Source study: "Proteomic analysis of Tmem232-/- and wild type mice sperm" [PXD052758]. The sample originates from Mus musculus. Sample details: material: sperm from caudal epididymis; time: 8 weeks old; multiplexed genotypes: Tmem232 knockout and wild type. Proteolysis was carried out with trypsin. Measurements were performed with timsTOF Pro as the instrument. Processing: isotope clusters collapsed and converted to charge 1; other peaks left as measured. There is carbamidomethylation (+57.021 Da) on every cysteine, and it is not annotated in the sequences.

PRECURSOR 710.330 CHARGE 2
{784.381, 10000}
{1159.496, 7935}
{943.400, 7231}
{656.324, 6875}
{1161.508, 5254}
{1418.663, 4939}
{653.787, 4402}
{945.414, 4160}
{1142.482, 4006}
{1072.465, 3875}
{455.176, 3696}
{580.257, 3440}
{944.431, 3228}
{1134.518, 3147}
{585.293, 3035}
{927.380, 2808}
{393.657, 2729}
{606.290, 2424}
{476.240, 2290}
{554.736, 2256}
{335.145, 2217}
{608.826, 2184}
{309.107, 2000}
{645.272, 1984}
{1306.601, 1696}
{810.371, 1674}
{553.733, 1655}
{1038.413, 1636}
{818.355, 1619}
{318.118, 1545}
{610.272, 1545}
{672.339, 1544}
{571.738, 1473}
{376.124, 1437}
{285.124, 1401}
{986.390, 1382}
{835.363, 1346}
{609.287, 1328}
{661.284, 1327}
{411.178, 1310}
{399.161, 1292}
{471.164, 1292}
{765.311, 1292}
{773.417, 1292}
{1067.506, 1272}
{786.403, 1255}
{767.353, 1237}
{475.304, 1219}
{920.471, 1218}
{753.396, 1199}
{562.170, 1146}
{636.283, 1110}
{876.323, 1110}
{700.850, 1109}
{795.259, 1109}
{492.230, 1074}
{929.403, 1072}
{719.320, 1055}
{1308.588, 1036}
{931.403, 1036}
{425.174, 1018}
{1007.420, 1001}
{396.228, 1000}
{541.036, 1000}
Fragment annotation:
* 335.145 = y2
* 585.293 = y4
* 656.324 = y5
* 784.381 = y6
* 944.431 = y7
* 1072.465 = y8
* 1159.496 = y9
* 580.257 = y9(2+)
* 1306.601 = y10
* 653.787 = y10(2+)
* 476.240 = b4
* 636.283 = b5
* 835.363 = b7
* 318.118 = y2-NH3
* 455.176 = y3-NH3
* 767.353 = y6-NH3
* 927.380 = y7-NH3
* 1142.482 = y9-NH3
* 571.738 = y9-NH3(2+)
* 645.272 = y10-NH3(2+)
* 818.355 = b7-NH3
* 1067.506 = b9-H2O
* 376.124 = internal-SQC
* 411.178 = internal-IHC
Leading candidate: LFSQCQAIHCR - 99%
Mods: only the fixed ones
Molecular formula: C59H94N20O17S2
Intensity explained: 50%
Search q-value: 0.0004
Measured neutral mass: 1418.645 Da
Residues the ladder does not order: I8-H9, C10-R11